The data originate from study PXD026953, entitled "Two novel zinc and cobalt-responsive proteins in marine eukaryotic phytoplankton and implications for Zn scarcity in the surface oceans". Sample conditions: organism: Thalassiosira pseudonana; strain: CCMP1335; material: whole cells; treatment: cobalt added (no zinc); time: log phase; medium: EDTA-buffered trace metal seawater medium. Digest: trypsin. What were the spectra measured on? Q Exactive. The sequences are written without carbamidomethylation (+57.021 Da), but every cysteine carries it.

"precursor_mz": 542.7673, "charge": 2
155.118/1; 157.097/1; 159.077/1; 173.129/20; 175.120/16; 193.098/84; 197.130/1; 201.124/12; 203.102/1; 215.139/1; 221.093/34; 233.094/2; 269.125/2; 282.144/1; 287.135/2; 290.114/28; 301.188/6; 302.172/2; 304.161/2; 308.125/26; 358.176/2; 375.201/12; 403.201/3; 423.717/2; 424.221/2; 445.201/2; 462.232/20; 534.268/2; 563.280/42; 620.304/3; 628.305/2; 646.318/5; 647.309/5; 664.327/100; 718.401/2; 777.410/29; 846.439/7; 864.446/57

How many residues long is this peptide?
10 amino acid residues.

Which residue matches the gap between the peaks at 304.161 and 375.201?
With a residue mass of 71.037, alanine (A) matches the gap of 71.040.

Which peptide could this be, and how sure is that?
GYSLTTSAER 99%

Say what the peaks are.
internal SA at 159.077; internal SL-CO at 173.129; y1 at 175.120; a2 at 193.098; internal LT-H2O at 197.130; internal SL at 201.124; internal TT at 203.102; internal LT at 215.139; b2 at 221.093; y5 2+ at 282.144; y2-NH3 at 287.135; b3-H2O at 290.114; internal SLT at 302.172; y2 at 304.161; b3 at 308.125; y3-NH3 at 358.176; y3 at 375.201; b4-H2O at 403.201; y8-H2O 2+ at 423.717; y8-H2O 2+ 13C at 424.221; y4-NH3 at 445.201; y4 at 462.232; y5 at 563.280; y6-H2O at 646.318; y6 at 664.327; y7 at 777.410; y8-H2O at 846.439; y8 at 864.446

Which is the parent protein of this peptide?
Actin-like protein (ACT1, B8CFV4, Thalassiosira pseudonana), residues 199 to 208.

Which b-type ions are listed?
b2 and b3.

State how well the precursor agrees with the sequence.
The error is +0.4 ppm, given a calculated m/z of 542.7671.

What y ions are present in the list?
y1, y2, y3, y4, y5, y6, y7 and y8.